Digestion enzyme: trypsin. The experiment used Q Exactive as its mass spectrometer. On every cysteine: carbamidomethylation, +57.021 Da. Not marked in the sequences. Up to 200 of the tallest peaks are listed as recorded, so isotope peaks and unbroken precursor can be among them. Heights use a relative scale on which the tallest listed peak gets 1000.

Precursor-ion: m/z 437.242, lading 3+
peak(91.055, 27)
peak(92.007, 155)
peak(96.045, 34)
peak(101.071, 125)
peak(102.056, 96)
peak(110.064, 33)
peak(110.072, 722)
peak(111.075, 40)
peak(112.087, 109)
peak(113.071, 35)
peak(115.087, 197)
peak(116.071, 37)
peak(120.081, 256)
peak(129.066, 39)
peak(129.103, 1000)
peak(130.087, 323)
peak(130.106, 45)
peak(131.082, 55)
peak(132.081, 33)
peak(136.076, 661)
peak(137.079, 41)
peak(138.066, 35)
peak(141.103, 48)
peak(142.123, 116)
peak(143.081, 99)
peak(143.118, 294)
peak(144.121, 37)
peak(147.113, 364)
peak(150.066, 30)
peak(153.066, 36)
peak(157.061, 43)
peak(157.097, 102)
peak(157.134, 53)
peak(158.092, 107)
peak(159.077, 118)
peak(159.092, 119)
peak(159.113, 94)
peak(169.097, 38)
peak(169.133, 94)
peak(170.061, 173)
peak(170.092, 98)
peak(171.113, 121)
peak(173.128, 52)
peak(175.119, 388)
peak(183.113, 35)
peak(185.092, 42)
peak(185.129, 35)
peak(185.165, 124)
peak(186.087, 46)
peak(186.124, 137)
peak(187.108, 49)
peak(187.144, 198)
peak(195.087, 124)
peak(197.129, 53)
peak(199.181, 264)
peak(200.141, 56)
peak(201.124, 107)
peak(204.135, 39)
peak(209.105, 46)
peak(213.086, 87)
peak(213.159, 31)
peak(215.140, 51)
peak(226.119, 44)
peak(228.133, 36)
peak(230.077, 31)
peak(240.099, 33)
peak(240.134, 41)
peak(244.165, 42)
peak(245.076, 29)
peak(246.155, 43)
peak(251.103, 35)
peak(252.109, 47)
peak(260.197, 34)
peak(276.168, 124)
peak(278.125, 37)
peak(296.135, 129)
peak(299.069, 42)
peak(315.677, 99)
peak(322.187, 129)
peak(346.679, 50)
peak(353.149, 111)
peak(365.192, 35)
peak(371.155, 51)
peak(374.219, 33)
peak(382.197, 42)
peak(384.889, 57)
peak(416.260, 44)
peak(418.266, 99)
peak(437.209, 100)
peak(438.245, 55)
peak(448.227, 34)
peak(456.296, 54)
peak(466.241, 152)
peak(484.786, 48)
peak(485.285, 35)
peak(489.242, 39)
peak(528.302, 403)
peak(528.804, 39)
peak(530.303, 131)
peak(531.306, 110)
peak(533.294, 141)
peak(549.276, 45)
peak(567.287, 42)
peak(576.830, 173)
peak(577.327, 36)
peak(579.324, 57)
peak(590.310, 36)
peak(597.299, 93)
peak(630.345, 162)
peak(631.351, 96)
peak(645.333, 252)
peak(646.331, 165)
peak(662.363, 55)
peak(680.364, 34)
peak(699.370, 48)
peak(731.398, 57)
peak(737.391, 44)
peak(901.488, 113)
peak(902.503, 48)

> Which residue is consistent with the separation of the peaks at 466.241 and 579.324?
The difference is 113.083, which corresponds to leucine or isoleucine (L/I), residue mass 113.084.

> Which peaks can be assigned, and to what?
- 147.113: y1 +K
- 260.197: y2 +I
- 418.266: y4 +GT
- 533.294: y5 +D
- 630.345: y6 +P
- 315.677: y6++
- 731.398: y7 +T
- 901.488: y9 +GI
- 215.140: b2 +LT
- 466.241: b5 +GHG
- 579.324: b6 +I
- 680.364: b7 +T
- 129.103: y1-H2O
- 130.087: y1-NH3
- 201.124: y4-NH3++
- 590.310: y12-NH3++
- 197.129: b2-H2O
- 448.227: b5-H2O
- 662.363: b7-H2O
- 187.144: a2
- 244.165: a3
- 438.245: a5
- 252.109: internal-GHG
- 278.125: internal-TGH-H2O
- 296.135: internal-TGH
- 365.192: internal-GHGI
- 371.155: internal-TPDG
- 110.072: imm(H)
- 111.075: imm(H) M+1
- 130.106: y1-H2O M+1
- 631.351: y6 M+1

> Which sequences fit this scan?
- LTGHGITPDGTIK: firm, 99%

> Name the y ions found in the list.
y1, y2, y4, y5, y6, y7 and y9.